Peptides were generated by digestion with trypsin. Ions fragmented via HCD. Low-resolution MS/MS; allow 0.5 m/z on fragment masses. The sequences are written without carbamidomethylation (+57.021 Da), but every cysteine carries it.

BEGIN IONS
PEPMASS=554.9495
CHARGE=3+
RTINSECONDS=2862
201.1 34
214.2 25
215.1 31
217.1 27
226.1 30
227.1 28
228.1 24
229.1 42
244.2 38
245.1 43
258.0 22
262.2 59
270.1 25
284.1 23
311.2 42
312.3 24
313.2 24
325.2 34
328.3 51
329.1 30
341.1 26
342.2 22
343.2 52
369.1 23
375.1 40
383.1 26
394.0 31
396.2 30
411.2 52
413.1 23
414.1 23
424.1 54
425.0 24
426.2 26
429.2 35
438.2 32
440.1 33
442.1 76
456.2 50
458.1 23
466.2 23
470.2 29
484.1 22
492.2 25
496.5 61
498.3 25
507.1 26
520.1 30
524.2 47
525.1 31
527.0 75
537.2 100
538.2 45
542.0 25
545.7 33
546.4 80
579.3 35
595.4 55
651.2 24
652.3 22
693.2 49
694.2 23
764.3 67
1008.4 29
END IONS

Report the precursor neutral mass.
1661.827 Da, which is the difference m/z − 1.00728 multiplied by 3.

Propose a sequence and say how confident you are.
1. QAQTLLDEANGFIDK (99%)

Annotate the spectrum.
y2 262.2, y3 375.1, y5 579.3, y6 693.2, y7 764.3, y7++ 383.1, y9 1008.4, b3 328.3, b4 429.2, y6 isotope 694.2

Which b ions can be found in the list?
b3 and b4.

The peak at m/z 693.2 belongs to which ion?
Ion: y6. m/z: 693.2. Corresponds to the last 6 residues (NGFIDK), charge 1+.

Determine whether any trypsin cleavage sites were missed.
No.

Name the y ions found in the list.
y2, y3, y5, y6, y7 and y9.